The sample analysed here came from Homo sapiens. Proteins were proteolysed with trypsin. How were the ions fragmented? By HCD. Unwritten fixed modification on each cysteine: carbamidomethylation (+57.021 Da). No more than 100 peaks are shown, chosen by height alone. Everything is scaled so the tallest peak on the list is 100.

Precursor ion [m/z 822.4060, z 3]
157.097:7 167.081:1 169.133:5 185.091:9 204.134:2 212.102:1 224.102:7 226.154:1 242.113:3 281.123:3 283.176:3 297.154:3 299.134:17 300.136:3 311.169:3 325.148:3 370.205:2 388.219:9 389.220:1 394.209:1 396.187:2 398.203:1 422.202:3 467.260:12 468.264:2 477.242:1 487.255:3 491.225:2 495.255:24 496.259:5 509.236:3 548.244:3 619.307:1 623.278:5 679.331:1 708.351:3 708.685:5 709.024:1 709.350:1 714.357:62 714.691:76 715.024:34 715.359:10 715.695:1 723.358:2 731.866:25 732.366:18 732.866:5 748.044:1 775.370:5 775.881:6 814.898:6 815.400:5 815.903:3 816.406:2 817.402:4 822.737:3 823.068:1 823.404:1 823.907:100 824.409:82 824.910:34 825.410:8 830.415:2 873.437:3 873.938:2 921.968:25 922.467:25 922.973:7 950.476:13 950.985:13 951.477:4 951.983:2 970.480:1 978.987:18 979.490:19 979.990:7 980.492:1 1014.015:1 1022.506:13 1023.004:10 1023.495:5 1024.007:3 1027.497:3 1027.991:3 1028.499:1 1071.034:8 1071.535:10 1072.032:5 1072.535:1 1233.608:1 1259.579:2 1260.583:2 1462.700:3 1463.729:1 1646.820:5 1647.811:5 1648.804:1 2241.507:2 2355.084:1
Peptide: (pyro)-QNVPSGGPVPSPQTYRPSSASPSGK, 99%
Theoretical neutral mass: 2464.1983 Da | Explained intensity: 65% | Cleavages seen: 14 of 24 | Organism: Homo sapiens | Residues the ladder does not order: Q1-V3, P8-V9, P12-Q13, T14-Y15, S18-S21, P22-S23, G24-K25
Ion assignments: 157.10 internal PS-CO; 167.08 internal PS-H2O; 185.09 internal PS; 204.13 y2; 212.10 internal GGP; 224.10 internal PSG-H2O; 242.11 internal PSG; 297.15 a3; 299.13 internal PSGG; 300.14 internal PSGG isotope; 311.17 internal NVP; 325.15 b3; 370.21 y4-H2O; 388.22 y4; 389.22 y4 isotope; 394.21 a4; 396.19 internal PSGGP; 398.20 internal NVPS; 422.20 b4; 487.26 y10^2; 491.23 b5-H2O; 495.26 internal PSGGPV; 496.26 internal PSGGPV isotope; 509.24 b5; 548.24 b6-H2O; 619.31 y12^2; 623.28 b7; 714.36 y22^3; 714.69 y22^3 isotope; 715.02 y22^3 2nd isotope; 715.36 y22^3 3rd isotope; 723.36 y14-NH3^2; 731.87 y14^2; 732.37 y14^2 isotope; 732.87 y14^2 2nd isotope; 775.37 y15^2; 814.90 y16-H2O^2; 815.40 y16-H2O^2 isotope; 815.90 y16-H2O^2 2nd isotope; 816.41 y16-H2O^2 3rd isotope; 817.40 y9; 873.44 b17^2; 873.94 b17^2 isotope; 921.97 y18^2; 922.47 y18^2 isotope; 922.97 y18^2 2nd isotope; 950.48 y19^2; 950.99 y19^2 isotope; 970.48 y20-NH3^2; 978.99 y20^2; 979.49 y20^2 isotope; 979.99 y20^2 2nd isotope; 980.49 y20^2 3rd isotope; 1022.51 y21^2; 1023.00 y21^2 isotope; 1071.03 y22^2; 1071.54 y22^2 isotope; 1072.03 y22^2 2nd isotope; 1072.54 y22^2 3rd isotope; 1462.70 y14; 1646.82 y16; 1647.81 y16 isotope; 1648.80 y16 2nd isotope